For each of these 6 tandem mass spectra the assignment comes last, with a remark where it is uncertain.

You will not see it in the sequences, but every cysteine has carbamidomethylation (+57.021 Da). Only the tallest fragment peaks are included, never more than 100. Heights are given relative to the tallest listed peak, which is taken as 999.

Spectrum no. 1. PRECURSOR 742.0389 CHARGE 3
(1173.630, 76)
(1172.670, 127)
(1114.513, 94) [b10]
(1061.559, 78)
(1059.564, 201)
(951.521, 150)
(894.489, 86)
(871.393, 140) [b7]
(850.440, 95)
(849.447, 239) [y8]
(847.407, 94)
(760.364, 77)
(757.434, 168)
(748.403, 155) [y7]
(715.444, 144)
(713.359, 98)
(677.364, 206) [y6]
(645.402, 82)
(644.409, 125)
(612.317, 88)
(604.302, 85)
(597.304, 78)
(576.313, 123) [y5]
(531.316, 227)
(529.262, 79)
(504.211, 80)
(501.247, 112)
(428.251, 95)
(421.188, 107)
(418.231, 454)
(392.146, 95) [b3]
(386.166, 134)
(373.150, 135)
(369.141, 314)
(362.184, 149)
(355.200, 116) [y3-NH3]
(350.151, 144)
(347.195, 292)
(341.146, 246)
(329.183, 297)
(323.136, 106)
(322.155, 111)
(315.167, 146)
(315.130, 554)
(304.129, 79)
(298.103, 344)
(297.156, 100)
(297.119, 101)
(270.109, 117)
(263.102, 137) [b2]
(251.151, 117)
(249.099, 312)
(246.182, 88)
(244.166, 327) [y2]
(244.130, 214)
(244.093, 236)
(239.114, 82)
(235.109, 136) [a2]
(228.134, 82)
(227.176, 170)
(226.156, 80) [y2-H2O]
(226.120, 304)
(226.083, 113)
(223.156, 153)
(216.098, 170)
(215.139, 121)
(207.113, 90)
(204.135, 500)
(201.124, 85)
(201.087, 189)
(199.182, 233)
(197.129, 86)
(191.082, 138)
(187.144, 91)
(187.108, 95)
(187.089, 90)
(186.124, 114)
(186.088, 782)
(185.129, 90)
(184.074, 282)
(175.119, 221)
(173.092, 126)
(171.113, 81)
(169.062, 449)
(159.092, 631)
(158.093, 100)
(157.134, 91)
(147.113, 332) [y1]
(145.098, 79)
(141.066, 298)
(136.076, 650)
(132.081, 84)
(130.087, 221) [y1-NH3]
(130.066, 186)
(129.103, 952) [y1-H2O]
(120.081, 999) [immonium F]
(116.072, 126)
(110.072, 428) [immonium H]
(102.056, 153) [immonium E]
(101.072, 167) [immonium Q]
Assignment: FDEITHQVSGFLTATGFQPK at M+1
Assignment confidence: confident, 98%
Lower-ranked matches: none close

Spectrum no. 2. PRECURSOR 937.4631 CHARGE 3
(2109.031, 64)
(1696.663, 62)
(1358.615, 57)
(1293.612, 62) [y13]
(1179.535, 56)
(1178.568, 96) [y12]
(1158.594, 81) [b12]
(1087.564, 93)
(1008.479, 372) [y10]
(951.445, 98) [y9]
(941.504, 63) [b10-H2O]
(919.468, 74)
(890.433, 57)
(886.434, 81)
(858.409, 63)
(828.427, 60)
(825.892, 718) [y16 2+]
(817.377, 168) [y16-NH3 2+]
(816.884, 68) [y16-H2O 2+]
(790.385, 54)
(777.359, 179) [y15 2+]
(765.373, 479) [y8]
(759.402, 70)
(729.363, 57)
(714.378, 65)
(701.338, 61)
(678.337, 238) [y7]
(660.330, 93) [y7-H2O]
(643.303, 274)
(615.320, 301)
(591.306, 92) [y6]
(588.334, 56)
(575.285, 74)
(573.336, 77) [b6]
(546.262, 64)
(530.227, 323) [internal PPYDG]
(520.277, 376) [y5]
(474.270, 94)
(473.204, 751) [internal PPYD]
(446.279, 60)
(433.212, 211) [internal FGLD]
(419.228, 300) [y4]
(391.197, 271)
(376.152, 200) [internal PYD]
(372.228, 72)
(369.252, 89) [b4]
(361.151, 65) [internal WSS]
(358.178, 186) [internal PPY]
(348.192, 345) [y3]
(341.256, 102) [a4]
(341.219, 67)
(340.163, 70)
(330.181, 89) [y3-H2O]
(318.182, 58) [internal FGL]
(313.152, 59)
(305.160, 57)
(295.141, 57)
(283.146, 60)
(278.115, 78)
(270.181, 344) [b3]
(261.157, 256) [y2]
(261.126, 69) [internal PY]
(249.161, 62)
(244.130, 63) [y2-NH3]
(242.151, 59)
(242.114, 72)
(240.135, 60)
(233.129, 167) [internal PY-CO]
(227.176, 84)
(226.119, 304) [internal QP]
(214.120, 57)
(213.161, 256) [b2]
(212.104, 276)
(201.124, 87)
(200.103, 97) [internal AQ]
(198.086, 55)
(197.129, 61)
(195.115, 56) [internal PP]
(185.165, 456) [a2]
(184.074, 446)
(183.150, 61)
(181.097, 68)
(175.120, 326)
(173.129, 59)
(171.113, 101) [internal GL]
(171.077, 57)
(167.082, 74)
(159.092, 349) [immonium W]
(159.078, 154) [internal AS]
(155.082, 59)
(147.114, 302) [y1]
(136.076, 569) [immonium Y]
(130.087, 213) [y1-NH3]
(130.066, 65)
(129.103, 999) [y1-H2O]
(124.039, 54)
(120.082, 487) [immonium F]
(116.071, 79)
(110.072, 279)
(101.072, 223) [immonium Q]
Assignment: IVGVFGLDASAQPPYDGLGWSSATASNK at M+2
Assignment confidence: tentative, 60%
Lower-ranked matches: IVGVFGLDASAQ[+0.9840]PPYDGLGWSSATASNK at M+1 [doubtful, 35%]

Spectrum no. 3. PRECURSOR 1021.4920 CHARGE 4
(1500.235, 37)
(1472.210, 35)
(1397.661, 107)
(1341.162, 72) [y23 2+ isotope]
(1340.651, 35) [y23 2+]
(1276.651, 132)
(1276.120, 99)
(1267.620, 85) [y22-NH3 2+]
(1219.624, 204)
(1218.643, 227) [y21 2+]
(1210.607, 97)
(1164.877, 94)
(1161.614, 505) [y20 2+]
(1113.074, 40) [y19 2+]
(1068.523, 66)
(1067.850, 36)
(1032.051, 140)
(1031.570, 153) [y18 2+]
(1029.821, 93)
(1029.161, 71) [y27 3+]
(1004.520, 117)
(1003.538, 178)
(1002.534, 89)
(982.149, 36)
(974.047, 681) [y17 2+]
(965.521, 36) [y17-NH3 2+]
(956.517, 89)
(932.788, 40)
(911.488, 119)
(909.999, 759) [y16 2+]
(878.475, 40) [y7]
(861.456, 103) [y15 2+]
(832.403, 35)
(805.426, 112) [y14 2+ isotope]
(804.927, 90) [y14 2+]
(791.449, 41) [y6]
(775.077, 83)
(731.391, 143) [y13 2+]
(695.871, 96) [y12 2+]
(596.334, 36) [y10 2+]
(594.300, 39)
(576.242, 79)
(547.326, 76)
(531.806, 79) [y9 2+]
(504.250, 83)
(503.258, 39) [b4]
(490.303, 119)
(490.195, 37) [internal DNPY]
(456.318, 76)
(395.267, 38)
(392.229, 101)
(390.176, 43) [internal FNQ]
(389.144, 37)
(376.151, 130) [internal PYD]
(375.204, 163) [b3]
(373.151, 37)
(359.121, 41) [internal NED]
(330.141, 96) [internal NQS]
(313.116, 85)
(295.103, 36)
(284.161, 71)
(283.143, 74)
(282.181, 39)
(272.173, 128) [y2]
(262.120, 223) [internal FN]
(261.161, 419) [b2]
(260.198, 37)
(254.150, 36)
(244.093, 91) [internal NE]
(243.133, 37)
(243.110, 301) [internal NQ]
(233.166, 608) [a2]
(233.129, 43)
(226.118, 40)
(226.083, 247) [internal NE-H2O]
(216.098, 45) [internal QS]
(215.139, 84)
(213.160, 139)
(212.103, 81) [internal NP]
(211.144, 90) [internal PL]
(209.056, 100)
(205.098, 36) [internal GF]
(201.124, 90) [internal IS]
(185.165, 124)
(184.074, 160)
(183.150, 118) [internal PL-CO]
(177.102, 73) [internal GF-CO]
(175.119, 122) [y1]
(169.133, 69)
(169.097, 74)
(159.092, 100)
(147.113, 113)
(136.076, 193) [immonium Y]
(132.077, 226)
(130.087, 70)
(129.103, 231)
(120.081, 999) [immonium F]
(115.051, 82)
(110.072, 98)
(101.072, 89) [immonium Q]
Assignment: LFNQSSGFDSGFNEDNPYDKPLFAAQEAISSIYRPR at M+2
Assignment confidence: tentative, 45%
Lower-ranked matches: LFNQSSGFDSGFNEDN[+0.9840]PYDKPLFAAQEAISSIYRPR at M+1 [tentative, 40%]; LFNQSSGFDSGFN[+0.9840]EDNPYDKPLFAAQEAISSIYRPR at M+1 [doubtful, 10%]

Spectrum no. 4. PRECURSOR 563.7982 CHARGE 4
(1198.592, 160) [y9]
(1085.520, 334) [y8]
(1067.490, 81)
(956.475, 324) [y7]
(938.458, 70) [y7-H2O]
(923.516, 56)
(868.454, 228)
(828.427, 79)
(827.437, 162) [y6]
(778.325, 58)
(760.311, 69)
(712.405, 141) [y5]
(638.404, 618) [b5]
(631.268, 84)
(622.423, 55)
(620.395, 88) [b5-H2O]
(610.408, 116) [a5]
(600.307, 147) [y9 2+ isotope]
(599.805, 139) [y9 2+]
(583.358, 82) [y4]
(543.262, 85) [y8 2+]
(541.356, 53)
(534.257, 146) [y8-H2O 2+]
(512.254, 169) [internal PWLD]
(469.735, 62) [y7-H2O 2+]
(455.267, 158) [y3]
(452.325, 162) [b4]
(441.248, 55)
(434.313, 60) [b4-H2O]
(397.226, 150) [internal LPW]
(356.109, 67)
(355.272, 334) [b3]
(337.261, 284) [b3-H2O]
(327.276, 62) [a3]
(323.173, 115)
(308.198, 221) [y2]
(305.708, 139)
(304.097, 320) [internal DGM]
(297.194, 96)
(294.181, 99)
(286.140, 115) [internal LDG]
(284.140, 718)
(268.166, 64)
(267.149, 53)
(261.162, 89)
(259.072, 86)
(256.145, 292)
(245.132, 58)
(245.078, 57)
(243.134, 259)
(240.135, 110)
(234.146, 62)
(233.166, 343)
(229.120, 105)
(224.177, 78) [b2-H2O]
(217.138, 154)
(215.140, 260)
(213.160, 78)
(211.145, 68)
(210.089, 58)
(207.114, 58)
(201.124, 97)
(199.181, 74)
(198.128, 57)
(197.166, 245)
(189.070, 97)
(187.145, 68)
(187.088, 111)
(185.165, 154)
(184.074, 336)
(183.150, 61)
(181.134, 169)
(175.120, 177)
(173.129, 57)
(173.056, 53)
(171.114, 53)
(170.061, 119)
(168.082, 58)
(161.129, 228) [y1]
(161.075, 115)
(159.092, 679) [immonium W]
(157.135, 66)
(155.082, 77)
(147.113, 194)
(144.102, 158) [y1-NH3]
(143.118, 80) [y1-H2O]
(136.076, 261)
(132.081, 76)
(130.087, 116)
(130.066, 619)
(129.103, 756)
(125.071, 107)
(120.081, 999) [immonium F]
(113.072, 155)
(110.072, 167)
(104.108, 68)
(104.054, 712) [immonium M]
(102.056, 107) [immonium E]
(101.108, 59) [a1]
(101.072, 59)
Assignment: KLLPWLDGMLEEDEKFFK[+14.0157]
Assignment confidence: leaning, 65%
Lower-ranked matches: KLLPWLDGMLEEDEK[+14.0157]FFK [doubtful, 10%]; KLLPWLDGMLEEDE[+14.0157]KFFK [doubtful, 10%]

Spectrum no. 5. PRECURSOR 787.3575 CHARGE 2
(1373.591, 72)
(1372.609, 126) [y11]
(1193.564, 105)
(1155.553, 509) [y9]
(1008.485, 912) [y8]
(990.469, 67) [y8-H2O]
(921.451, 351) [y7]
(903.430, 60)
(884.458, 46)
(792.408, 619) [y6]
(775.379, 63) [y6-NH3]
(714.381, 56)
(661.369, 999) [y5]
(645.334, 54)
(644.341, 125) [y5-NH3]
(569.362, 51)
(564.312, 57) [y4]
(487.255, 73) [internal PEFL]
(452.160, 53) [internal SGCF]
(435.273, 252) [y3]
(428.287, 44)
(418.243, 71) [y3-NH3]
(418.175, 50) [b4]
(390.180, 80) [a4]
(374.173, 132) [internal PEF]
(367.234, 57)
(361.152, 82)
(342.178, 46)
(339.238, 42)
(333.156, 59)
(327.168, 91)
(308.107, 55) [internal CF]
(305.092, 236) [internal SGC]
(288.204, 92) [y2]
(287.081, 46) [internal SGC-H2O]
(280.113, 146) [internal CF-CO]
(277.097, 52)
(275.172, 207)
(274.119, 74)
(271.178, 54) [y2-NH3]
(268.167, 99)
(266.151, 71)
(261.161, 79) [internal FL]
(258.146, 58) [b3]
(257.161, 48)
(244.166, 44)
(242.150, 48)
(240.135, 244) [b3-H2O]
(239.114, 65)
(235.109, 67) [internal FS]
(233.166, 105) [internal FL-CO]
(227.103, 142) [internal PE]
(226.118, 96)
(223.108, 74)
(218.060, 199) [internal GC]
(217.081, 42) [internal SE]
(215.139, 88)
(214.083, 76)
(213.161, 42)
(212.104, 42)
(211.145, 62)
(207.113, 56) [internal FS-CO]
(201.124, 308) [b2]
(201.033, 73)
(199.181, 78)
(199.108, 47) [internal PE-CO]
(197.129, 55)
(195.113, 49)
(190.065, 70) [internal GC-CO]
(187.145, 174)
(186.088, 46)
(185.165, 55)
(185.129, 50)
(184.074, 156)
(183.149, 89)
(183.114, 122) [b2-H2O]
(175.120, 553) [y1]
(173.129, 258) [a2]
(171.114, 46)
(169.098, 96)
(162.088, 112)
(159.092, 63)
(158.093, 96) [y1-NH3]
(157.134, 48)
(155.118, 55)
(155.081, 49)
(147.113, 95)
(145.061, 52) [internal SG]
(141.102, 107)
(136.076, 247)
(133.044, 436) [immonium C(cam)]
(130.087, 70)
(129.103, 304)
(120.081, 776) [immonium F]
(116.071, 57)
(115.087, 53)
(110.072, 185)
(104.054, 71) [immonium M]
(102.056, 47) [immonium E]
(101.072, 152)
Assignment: LSGCFSEMPEFLR at M+1
Assignment confidence: confident, 99%
Lower-ranked matches: none close

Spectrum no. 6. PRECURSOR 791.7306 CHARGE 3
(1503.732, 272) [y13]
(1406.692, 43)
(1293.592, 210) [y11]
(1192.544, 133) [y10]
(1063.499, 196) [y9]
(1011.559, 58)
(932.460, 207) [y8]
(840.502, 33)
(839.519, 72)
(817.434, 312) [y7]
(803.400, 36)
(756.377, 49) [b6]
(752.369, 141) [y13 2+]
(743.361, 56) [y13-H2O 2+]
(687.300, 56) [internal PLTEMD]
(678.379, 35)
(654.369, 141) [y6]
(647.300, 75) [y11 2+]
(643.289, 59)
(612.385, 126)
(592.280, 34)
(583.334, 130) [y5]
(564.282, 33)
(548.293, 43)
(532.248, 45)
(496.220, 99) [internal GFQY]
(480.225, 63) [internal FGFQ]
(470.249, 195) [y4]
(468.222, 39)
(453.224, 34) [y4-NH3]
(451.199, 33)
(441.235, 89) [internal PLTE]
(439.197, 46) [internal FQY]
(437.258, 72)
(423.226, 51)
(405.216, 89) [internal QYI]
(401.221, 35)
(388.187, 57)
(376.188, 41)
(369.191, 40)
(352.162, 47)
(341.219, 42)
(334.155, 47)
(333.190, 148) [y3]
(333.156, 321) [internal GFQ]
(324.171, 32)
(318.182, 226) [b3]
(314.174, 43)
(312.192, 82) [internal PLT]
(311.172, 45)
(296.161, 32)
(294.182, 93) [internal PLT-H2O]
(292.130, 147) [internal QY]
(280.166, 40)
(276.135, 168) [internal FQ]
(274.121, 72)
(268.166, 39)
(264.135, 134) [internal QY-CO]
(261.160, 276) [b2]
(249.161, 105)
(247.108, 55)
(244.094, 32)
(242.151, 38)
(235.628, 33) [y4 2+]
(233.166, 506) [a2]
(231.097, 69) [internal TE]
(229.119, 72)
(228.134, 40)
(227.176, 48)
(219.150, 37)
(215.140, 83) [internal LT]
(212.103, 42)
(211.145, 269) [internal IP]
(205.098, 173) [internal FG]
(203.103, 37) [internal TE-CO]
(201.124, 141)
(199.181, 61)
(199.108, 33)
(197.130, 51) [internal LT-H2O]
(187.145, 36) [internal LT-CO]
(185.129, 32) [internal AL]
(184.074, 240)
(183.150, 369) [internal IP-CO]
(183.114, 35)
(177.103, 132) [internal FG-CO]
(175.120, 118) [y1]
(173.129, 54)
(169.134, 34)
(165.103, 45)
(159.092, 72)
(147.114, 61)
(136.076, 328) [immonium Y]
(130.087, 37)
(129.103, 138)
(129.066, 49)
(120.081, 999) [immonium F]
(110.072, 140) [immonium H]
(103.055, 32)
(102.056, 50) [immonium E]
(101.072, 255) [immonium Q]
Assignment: IFGFQYIPLTEMDYALHGTR at M+1
Assignment confidence: confident, 99%
Lower-ranked matches: none close

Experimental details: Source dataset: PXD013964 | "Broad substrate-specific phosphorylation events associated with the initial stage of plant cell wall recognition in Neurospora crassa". The specimen is from Neurospora crassa. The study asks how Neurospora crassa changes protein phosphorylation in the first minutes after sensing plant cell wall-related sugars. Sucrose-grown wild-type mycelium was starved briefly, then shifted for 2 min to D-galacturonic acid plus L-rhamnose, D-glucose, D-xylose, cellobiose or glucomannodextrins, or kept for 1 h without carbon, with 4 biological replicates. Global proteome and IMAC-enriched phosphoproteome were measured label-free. Experimental condition: strain: FGSC 2489; genotype: wild type; medium: Vogel's salts, pre-grown on 2% sucrose; treatment: cellobiose; dose: 0.5%; time: 2 minute. Proteins were subjected to digestion with trypsin. Mass spectrometer used: Q Exactive.